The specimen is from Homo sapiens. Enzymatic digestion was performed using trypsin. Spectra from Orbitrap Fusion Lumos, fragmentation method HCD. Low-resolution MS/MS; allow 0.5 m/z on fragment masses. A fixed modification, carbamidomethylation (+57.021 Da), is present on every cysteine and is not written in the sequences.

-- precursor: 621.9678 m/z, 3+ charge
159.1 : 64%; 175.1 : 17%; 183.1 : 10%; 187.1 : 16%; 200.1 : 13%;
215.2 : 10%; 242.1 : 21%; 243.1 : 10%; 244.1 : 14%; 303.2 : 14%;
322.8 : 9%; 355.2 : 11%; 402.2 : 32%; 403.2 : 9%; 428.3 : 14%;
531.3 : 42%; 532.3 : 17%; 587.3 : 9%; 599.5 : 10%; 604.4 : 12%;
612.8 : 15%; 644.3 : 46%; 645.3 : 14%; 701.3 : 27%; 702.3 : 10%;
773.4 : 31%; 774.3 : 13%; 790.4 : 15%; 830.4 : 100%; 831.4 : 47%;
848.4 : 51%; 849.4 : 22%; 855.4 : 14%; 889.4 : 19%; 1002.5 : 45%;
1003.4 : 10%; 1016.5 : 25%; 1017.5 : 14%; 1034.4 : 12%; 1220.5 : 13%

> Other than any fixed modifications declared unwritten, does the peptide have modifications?
No.

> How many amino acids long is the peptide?
Residue count: 16.

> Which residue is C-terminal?
Arginine, i.e. R.

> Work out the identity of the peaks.
imm. W = 159.1; y1 = 175.1; y2 = 303.2; y5^2+ = 322.8; y3 = 402.2; y3 M+1 = 403.2; y4 = 531.3; y4 M+1 = 532.3; y5 = 644.3; y5 M+1 = 645.3; b7 = 701.3; b7 M+1 = 702.3; y6 = 773.4; y6 M+1 = 774.3; y7 = 830.4; y7 M+1 = 831.4; b8 = 848.4; b8 M+1 = 849.4; y8 = 1016.5; y8 M+1 = 1017.5; b9 = 1034.4; b11 = 1220.5

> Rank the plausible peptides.
1) KEEAGGEFWGELEVQR | 99%

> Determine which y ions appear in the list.
y1, y2, y3, y4, y5, y6, y7 and y8.

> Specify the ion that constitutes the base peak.
The ion y7 gives the peak at m/z 830.4; it corresponds to the last 7 residues (GELEVQR), charge 1+.